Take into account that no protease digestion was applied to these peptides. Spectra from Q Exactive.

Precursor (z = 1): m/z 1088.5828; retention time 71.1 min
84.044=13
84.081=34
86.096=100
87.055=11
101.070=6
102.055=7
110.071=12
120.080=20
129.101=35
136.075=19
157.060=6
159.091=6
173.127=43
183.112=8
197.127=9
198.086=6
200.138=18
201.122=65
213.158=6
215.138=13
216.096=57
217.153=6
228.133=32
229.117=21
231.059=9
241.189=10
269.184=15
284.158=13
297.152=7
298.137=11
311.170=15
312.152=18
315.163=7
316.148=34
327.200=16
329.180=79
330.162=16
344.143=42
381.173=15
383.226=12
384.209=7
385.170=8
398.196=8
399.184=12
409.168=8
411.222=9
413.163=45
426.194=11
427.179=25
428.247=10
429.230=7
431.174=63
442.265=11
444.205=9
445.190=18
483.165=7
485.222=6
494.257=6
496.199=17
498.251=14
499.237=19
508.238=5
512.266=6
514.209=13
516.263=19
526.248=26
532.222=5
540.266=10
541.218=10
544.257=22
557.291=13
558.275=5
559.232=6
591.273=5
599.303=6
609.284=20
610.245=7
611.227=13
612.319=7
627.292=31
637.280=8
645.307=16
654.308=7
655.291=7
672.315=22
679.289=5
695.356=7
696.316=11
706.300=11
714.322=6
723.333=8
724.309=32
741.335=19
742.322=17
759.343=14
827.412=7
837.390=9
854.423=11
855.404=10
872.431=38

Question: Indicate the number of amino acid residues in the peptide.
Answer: It has 10 residues.

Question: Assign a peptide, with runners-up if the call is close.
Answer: SLDDLTNLVV (99%)

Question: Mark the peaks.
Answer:
* 86.096 = imm L/I
* 87.055 = imm N
* 173.127 = a2
* 201.122 = b2
* 217.153 = y2
* 311.170 = int(LTN-H2O)
* 312.152 = int(DLT-H2O)
* 316.148 = b3
* 327.200 = int(NLV)
* 329.180 = int(LTN)
* 330.162 = int(DLT)
* 344.143 = int(LDD)
* 428.247 = int(TNLV)
* 431.174 = b4
* 442.265 = int(LTNL)
* 444.205 = int(DLTN)
* 445.190 = int(DDLT)
* 516.263 = a5
* 526.248 = b5-H2O
* 544.257 = b5
* 627.292 = b6-H2O
* 645.307 = b6
* 741.335 = b7-H2O
* 742.322 = b7-NH3
* 759.343 = b7
* 854.423 = b8-H2O
* 855.404 = b8-NH3
* 872.431 = b8

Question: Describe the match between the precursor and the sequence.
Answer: The theoretical m/z is 1088.5834, which gives an error of -0.5 ppm.

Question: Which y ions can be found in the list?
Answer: y2.